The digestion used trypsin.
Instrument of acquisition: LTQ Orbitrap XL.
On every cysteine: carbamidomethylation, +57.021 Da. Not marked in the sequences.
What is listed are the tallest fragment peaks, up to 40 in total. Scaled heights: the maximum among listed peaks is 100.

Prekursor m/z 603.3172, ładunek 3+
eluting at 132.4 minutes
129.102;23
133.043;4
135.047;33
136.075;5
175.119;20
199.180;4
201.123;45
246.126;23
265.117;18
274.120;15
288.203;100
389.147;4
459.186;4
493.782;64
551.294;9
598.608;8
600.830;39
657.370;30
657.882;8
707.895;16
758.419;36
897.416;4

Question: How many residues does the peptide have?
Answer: The peptide has 15 residues.

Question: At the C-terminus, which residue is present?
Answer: Arginine, written R.

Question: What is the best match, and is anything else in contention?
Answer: EYTTLVDQRPVSMIR (0.99)

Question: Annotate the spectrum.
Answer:
* 175.12 = y1
* 288.20 = y2
* 493.78 = y8(2+)
* 551.29 = y9(2+)
* 600.83 = y10(2+)
* 657.37 = y11(2+)
* 707.90 = y12(2+)
* 758.42 = y13(2+)
* 265.12 = a2
* 136.08 = Imm-Y

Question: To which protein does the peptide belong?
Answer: Glutamate synthase [NADPH] large chain (gltB, Q88CV4), residues 816 to 830.

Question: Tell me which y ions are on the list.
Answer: y1, y2, y8, y9, y10, y11, y12 and y13.

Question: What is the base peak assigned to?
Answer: The peak at m/z 288.203 is y2: the last 2 residues (IR), charge 1+.

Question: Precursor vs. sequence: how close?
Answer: Expected m/z 603.3172; deviation 0.0 ppm.